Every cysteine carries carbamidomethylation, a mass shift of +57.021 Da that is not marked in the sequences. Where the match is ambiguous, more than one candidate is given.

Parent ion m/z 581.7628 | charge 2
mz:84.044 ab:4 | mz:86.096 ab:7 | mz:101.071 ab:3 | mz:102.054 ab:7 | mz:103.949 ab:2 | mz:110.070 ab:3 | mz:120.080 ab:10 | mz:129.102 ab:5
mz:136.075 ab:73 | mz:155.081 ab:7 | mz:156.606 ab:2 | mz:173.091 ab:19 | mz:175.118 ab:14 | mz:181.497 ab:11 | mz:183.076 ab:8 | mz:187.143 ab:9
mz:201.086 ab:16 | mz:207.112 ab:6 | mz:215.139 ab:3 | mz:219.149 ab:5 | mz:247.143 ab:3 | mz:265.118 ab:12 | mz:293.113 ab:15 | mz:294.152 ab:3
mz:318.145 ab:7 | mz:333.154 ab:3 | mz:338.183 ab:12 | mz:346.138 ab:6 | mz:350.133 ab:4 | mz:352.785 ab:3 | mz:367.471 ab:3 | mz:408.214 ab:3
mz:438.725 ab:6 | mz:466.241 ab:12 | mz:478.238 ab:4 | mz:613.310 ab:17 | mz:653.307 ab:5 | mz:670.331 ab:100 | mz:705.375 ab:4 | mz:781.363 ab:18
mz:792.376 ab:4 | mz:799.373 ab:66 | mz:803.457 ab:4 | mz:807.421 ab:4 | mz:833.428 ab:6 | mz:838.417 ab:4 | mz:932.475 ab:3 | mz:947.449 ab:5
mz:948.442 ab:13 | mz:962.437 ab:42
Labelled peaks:
- y1, 175.118
- y2, 338.183
- y3, 466.241
- y4, 613.310
- y5, 670.331
- y6, 799.373
- y7, 962.437
- b2, 201.086
- y5-17, 653.307
- y6-18, 781.363
- b2-18, 183.076
- b3-18, 346.138
- a1, 102.054
- a2, 173.091
- int(YE-28), 265.118
- int(YE), 293.113
- int(GFQ), 333.154
- int(YEG), 350.133
- E-18 immonium, 84.044
- Q immonium, 101.071
- F immonium, 120.080
- Y immonium, 136.075
Top candidate: EAYEGFQYR
Estimated confidence: 99%
Lower-ranked matches: none
PTMs: none | Chemical formula: C53H71N13O17 | Theoretical neutral mass: 1161.5091 Da | Cleavages seen: 7 of 8 | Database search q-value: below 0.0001 | From protein: leucine--tRNA ligase (TGME49_292080, S8GI40) | Protein positions: 983-991 | Precursor neutral mass: 1161.511 Da | Residues whose order the peaks leave open: E1-A2

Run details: Derived from Toxoplasma gondii ME49. Recorded for this sample: strain: ME49; extract: in-gel tryptic digest. The proteins were cleaved with trypsin. Run on Orbitrap Eclipse.